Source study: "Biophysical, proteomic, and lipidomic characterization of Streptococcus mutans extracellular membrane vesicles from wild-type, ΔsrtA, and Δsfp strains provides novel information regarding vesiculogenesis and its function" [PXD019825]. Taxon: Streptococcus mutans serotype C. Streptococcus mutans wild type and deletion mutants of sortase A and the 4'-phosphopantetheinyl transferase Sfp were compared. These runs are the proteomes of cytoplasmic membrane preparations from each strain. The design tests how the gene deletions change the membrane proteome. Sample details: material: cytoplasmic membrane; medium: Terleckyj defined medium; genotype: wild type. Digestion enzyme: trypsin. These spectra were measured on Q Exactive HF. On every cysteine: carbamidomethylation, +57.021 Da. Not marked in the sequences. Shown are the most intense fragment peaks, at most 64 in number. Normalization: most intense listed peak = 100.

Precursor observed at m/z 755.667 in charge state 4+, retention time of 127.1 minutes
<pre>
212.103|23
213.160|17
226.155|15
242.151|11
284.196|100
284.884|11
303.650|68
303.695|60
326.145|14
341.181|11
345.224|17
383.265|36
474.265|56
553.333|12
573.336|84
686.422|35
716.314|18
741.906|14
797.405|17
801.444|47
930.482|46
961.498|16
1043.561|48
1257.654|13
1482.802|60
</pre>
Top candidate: ALVVINPNNPTGALYPKDVLEDIVEVAR 90%
Monoisotopic mass: 3018.6390 Da; Share of listed intensity explained: 78%; Protein: alanine transaminase (IGS65_009315, A0AAX1K5F5); Taxon: Streptococcus mutans; Residues whose order the peaks leave open: A1-V3, I5-Y15, P16-K17, D18-V19, V26-R28
Assignments: 345.224 = y3 | 474.265 = y4 | 573.336 = y5 | 686.422 = y6 | 801.444 = y7 | 930.482 = y8 | 1043.561 = y9 | 1257.654 = y11 | 1482.802 = y13 | 741.906 = y13^2 | 284.196 = b3 | 383.265 = b4 | 212.103 = internal NP | 213.160 = internal LV | 226.155 = internal PK | 242.151 = internal GAL | 326.145 = internal NPN | 341.181 = internal PKD | 553.333 = internal PKDVL